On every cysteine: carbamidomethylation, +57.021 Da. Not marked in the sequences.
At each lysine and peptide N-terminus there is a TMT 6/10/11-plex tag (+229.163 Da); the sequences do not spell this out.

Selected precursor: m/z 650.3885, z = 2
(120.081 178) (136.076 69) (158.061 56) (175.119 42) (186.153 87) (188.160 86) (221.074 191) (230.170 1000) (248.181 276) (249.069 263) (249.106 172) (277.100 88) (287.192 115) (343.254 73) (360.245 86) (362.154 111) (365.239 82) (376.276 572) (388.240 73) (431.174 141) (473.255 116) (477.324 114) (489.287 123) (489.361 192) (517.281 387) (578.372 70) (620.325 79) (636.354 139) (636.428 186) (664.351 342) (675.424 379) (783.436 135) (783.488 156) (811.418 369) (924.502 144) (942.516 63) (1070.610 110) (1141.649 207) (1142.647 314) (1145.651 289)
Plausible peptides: {"GTEFFLK": 0.99}
Modifications: only the fixed ones; Precursor error: -1.2 ppm; Bond coverage: 6 of 6; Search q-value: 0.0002; From protein: Nucleus accumbens-associated protein 1 (NACC1, Q96RE7); Taxon: Homo sapiens; Measured neutral mass: 1298.762 Da; Residues whose order the peaks leave open: none
Assignments:
| m/z | ion |
|---|---|
| 120.081 | immonium F |
| 230.170 | tag ion |
| 287.192 | b1 |
| 360.245 | a2 |
| 376.276 | y1 |
| 388.240 | b2 |
| 489.287 | a3 |
| 489.361 | y2 |
| 517.281 | b3 |
| 636.354 | a4 |
| 636.428 | y3 |
| 664.351 | b4 |
| 811.418 | b5 |
| 924.502 | b6 |

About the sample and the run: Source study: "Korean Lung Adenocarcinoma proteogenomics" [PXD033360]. The biological source of the sample is Homo sapiens. Sample conditions: material: lung tissue; clinical group: never-smoker lung adenocarcinoma without EGFR or ALK alteration; extract: tryptic peptides, high-pH reversed-phase fraction, global proteome; fraction: 16. Proteins were proteolysed with trypsin. Instrument: Q Exactive, HCD.